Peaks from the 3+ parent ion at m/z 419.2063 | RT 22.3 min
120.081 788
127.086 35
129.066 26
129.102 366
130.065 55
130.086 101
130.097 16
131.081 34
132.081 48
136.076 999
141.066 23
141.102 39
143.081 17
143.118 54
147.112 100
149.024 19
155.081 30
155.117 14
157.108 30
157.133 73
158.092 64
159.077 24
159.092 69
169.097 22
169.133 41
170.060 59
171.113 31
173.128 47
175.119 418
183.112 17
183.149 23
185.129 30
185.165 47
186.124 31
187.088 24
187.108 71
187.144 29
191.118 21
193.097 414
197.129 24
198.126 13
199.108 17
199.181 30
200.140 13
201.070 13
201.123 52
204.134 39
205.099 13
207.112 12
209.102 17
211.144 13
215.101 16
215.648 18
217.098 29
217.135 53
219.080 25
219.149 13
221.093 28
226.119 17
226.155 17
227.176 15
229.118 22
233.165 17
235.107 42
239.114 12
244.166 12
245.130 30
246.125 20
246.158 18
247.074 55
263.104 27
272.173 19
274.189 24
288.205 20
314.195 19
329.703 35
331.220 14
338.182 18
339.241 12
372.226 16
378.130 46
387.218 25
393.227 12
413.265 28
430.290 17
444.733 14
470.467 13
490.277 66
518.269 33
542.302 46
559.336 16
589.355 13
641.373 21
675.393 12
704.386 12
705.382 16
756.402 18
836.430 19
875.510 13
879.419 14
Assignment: GYFDDVEVRR (high, 99%)
Modifications: none; Matched intensity: 58%; Backbone bonds with an ion: 8 of 9; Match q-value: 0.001; Measured neutral mass: 1254.597 Da; Residues whose order the peaks leave open: G1-Y2
Ion assignments:
136.08  immonium Y
120.08  immonium F
175.12  y1
193.10  a2
187.11  internal DV-CO
158.09  y1-NH3
201.12  internal VE-CO
542.30  y4-NH3
378.13  internal FDD
235.11  internal FD-CO
329.70  y5^2
518.27  y8^2
157.11  y1-H2O
221.09  b2
413.27  y3-NH3
263.10  internal FD
387.22  y6^2
229.12  internal VE
641.37  y5-NH3
314.20  y2-NH3
215.65  y3^2
756.40  y6-NH3
430.29  y3
215.10  internal DV
559.34  y4
331.22  y2
444.73  y7^2

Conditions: Sample details: organism: polyphosphate accumulating organism enrichment (Ca. Accumulibacter, Dechloromonas); material: extracellular polymeric substances of enrichment biomass; treatment: 13C-acetate labelling; medium: mineral medium with acetate and yeast extract; setting: anaerobic-aerobic sequencing batch reactor, end of aerobic phase; extract: alkaline EPS extraction (0.1 M NaOH, 80 °C). Cleavage enzyme: trypsin. Spectra from Q Exactive, fragmentation method HCD.